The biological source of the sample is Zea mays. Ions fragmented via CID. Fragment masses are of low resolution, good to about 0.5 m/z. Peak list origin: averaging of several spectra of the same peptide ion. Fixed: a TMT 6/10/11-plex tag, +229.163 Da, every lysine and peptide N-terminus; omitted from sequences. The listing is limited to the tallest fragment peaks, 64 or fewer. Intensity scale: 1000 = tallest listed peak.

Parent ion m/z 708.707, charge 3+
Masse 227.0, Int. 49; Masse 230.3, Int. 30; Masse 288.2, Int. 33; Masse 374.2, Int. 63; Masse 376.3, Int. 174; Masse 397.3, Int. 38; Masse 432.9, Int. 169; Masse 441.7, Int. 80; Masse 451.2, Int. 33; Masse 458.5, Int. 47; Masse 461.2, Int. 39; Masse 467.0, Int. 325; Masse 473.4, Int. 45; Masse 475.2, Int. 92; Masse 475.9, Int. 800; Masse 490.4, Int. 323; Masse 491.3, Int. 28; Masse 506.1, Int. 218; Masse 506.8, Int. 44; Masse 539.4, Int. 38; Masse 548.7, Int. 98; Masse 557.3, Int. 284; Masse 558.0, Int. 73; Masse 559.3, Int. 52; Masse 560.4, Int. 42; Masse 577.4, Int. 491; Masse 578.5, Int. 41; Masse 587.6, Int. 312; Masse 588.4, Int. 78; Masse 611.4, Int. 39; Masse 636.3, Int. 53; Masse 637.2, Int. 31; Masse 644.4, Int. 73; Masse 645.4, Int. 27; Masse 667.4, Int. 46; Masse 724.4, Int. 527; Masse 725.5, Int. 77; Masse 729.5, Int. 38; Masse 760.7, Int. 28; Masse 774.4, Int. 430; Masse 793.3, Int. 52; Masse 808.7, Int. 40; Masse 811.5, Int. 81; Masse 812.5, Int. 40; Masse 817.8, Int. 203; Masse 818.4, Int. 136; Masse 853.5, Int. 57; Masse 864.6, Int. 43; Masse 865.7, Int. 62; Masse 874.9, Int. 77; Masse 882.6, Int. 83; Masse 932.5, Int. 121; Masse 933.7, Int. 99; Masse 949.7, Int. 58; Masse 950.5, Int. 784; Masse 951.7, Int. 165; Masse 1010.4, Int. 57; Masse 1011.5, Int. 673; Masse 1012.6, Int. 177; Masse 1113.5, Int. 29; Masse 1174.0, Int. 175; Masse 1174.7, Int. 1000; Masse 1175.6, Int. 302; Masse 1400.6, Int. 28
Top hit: FYAISAEYPEFSNK 99%
PTMs: only the fixed ones; Molecular formula: C95[13C]8H148N18[15N]2O28; Share of listed intensity explained: 76%; Residues whose order the peaks leave open: F1-A3, I4-S5, E10-F11
Peak assignments: 376.3 y1 | 490.4 y2 | 577.4 y3 | 853.5 y5 | 950.5 y6 | 475.9 y6²⁺ | 1113.5 y7 | 557.3 y7²⁺ | 611.4 b3 | 811.5 b5 | 882.6 b6 | 1011.5 b7 | 506.1 b7²⁺ | 1174.7 b8 | 587.6 b8²⁺ | 636.3 b9²⁺ | 774.4 b11²⁺ | 817.8 b12²⁺ | 473.4 y2-NH3 | 559.3 y3-H2O | 932.5 y6-H2O | 864.6 b6-H2O | 548.7 y7-H2O²⁺ or y7-NH3²⁺ | 724.4 y4 or b4 | 491.3 y2 iso1 | 578.5 y3 iso1 | 812.5 b5 iso1 | 951.7 y6 iso1 | 1012.6 b7 iso1 | 1175.6 b8 iso1